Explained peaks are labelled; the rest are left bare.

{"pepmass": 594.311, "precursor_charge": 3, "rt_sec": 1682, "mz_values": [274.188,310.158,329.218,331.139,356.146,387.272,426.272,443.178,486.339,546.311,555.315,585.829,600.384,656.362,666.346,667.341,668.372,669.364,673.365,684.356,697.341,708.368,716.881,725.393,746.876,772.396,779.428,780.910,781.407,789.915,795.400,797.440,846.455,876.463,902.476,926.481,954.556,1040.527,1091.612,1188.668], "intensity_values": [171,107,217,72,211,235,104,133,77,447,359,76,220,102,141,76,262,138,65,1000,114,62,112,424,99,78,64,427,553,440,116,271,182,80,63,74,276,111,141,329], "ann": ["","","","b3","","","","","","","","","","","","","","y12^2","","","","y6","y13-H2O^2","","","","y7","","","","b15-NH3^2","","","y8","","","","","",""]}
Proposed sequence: SWGIFVQSPAHPDALR
Assignment confidence: very likely, 90%
Runners-up: -
Modifications: none; Theoretical neutral mass: 1779.9057 Da; Bond coverage: 5 of 15; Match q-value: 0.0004; Residues whose order the peaks leave open: S1-G3, F5-S8, H11-R16

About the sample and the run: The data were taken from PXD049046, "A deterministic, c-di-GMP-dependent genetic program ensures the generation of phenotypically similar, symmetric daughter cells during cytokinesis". The specimen is from Myxococcus xanthus. Recorded for this sample: material: cells; treatment: biotin 100 µM and cephalexin 35 µg/ml; time: 4 h; medium: 1% CTT liquid medium; extract: streptavidin enrichment of biotinylated proteins, on-bead tryptic digest. The peptides come from proteins digested with trypsin. The instrument was Orbitrap Exploris 480, and the fragmentation method was HCD.